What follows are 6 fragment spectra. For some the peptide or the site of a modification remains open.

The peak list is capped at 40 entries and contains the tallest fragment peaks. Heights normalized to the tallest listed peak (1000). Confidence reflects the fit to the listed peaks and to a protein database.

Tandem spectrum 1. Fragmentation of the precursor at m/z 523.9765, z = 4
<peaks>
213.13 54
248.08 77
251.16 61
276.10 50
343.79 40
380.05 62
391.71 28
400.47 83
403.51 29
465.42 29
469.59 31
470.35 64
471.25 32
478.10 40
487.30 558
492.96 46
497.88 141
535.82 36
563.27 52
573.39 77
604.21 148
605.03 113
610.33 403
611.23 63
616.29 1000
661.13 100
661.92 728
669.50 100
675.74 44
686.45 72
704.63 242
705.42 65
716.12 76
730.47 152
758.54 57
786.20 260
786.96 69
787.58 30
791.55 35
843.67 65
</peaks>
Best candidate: SC[+57.0215]C[+57.0215]DYSLHVD[+57.0215]ISEWHK
Assignment confidence: 40%
Also possible: SC[+57.0215]C[+57.0215]DYSLHVDISE[+57.0215]WHK (prob. 15%); SC[+57.0215]C[+57.0215]DYSLH[+57.0215]VDISEWHK (prob. 10%); SC[+57.0215]C[+57.0215]DYSLHVDISEWH[+57.0215]K (prob. 5%); another sequence or form (prob. 30%)
Peaks accounted for under the best match: b2 (248.08) | y6^2 (400.47) | y3 (470.35) | y8^2 (535.82) | y9^2 (604.21) | y14^3 (616.29) | y10^2 (661.13) | y15^3 or y5-17 (669.50) | y11^2 or b11^2 (704.63) | y12^2 (786.20) | y13^2 (843.67)

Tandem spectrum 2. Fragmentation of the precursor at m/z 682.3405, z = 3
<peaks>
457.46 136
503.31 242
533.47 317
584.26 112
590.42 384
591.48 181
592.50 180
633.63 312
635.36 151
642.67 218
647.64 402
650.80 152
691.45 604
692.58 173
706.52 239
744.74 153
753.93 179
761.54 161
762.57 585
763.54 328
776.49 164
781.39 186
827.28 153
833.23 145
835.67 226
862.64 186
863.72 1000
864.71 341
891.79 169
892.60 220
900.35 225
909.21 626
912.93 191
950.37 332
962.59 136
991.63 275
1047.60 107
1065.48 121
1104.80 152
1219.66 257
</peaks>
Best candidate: [+42.0106]-GEFTGTYITAVTATSNEIK
Assignment confidence: 65%
Also possible: another sequence or form (prob. 35%)
Peaks accounted for: y4 (503.31) | b10-18^2 (533.47) | y5 (590.42) | y5 iso1 (591.48) | b12-18^2 (633.63) | b6 (635.36) | b12^2 (642.67) | y6 (691.45) | y6 iso1 (692.58) | y7 (762.57) | y7 iso1 (763.54) | y16^2 (835.67) | y8 (863.72) | y8 iso1 (864.71) | y17^2 (909.21) | b18^2 (950.37) | y9 (962.59)

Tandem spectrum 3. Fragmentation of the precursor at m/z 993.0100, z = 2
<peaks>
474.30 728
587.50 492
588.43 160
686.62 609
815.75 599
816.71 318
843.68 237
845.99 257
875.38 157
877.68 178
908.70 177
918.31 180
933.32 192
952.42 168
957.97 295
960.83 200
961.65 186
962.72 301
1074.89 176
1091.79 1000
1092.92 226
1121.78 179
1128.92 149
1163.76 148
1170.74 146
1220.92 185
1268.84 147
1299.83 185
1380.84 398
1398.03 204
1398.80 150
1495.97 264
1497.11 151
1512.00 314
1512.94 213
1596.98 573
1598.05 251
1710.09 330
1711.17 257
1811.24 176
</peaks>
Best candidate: FQLTDC[+57.0215]Q[+0.9840]IYEVLSVIR
Assignment confidence: 95%
Modifications: carbamidomethylation on C6 and deamidation on Q7
Calculated mass: 1983.9976 Da
Share of listed intensity explained: 71%
Backbone bonds with an ion: 11 of 15
Peaks accounted for: y4 (474.30) | y5 (587.50) | y6 (686.62) | y7 (815.75) | y7 iso1 (816.71) | b7-17 (877.68) | y8-18 (960.83) | y9-17 (1074.89) | y9 (1091.79) | y9 iso1 (1092.92) | b9 (1170.74) | y10 (1220.92) | b10 (1299.83) | y11 (1380.84) | y12 (1495.97) | y12 iso1 (1497.11) | b12 (1512.00) | b12 iso1 (1512.94) | y13 (1596.98) | y13 iso1 (1598.05) | y14 (1710.09) | y14 iso1 (1711.17) | b15 (1811.24)

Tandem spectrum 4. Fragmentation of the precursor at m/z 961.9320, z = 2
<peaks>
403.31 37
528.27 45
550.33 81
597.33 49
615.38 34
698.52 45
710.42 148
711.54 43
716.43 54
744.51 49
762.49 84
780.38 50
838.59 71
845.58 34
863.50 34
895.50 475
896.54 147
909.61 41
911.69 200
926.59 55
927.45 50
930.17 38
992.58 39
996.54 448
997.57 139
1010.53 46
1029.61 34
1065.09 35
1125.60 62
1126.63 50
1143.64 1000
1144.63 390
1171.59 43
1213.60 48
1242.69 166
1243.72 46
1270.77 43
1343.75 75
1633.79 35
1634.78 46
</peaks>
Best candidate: [+27.9949]-FSESTTVFTGQC[+57.0215]FIDR
Assignment confidence: 30%
Also possible: FSES[+27.9949]TTVFTGQC[+57.0215]FIDR (prob. 20%); FS[+27.9949]ESTTVFTGQC[+57.0215]FIDR (prob. 20%); FSEST[+27.9949]TVFTGQC[+57.0215]FIDR (prob. 15%); another sequence or form (prob. 15%)
Peaks accounted for under the best match: y3 (403.31) | y4 (550.33) | y5 (710.42) | y5 iso1 (711.54) | b7-18 (762.49) | b7 (780.38) | y6 (838.59) | y7 (895.50) | y7 iso1 (896.54) | b8-18 (909.61) | b8 (927.45) | y8 (996.54) | y8 iso1 (997.57) | b9-18 (1010.53) | y9-18 (1125.60) | y9 (1143.64) | y9 iso1 (1144.63) | b11 (1213.60) | y10 (1242.69) | y10 iso1 (1243.72) | y11 (1343.75) | b14 (1633.79)

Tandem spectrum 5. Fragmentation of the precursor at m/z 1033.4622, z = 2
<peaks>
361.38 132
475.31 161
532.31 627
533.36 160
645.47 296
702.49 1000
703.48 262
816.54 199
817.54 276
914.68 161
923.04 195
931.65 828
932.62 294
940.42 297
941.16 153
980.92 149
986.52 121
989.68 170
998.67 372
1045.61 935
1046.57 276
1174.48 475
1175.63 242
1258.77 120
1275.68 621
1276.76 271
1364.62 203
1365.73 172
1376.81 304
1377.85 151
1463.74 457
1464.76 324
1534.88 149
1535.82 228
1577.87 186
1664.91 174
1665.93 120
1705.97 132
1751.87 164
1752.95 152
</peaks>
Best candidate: SVQSSNSTTENNN[+0.9840]GLGNWR
Assignment confidence: 90%
Also possible: SVQSSNSTTENN[+0.9840]NGLGNWR (prob. 5%)
Modifications: deamidation on N13
Calculated mass: 2064.9097 Da
Share of listed intensity explained: 84%
Backbone bonds with an ion: 16 of 18
Peaks accounted for under the best match: y2 (361.38) | y3 (475.31) | y4 (532.31) | y4 iso1 (533.36) | y5 (645.47) | y6 (702.49) | y6 iso1 (703.48) | y7 (817.54) | y8 (931.65) | y8 iso1 (932.62) | y17^2 (940.42) | y9 (1045.61) | y9 iso1 (1046.57) | y10 (1174.48) | y10 iso1 (1175.63) | y11 (1275.68) | y11 iso1 (1276.76) | b13 (1364.62) | b13 iso1 (1365.73) | y12 (1376.81) | y12 iso1 (1377.85) | y13 (1463.74) | y13 iso1 (1464.76) | b15 (1534.88) | y14 (1577.87) | y15 (1664.91) | y15 iso1 (1665.93) | b17 (1705.97) | y16 (1751.87) | y16 iso1 (1752.95)

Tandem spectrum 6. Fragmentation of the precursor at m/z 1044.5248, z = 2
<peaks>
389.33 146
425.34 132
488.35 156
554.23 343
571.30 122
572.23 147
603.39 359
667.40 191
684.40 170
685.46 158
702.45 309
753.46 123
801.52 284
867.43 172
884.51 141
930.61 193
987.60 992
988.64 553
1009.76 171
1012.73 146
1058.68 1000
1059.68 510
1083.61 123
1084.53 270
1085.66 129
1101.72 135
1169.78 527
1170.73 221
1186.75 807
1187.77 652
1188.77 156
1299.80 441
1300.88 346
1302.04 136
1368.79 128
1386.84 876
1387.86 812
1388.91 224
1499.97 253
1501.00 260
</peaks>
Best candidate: QEN[+0.9840]SELSLQAGEVVDVIEK
Assignment confidence: 60%
Also possible: Q[+0.9840]ENSELSLQAGEVVDVIEK (prob. 15%); QENSELSLQ[+0.9840]AGEVVDVIEK (prob. 15%)
Peaks accounted for under the best match: y3 (389.33) | y4 (488.35) | b5-18 (571.30) | b5-17 (572.23) | y5 (603.39) | b6-18 (684.40) | y6 (702.45) | y7 (801.52) | b8-18 (884.51) | y8 (930.61) | y9 (987.60) | y9 iso1 (988.64) | y10 (1058.68) | y10 iso1 (1059.68) | b10-18 (1083.61) | b10-17 (1084.53) | b10-17 iso1 (1085.66) | b10 (1101.72) | y11 (1186.75) | y11 iso1 (1187.77) | y12 (1299.80) | y12 iso1 (1300.88) | y13-18 or b13-18 (1368.79) | y13 (1386.84) | y13 iso1 (1387.86) | y14 (1499.97) | y14 iso1 (1501.00)

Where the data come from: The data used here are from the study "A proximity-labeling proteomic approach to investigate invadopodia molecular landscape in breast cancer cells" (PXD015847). This sample is of Homo sapiens origin. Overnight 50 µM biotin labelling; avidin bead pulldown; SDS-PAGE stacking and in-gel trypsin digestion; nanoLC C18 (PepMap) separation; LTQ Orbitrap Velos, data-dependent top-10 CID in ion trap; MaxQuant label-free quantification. Enzyme: trypsin. Data were collected on LTQ Orbitrap Velos. Fragments were measured at unit resolution, so match them within 0.5 m/z.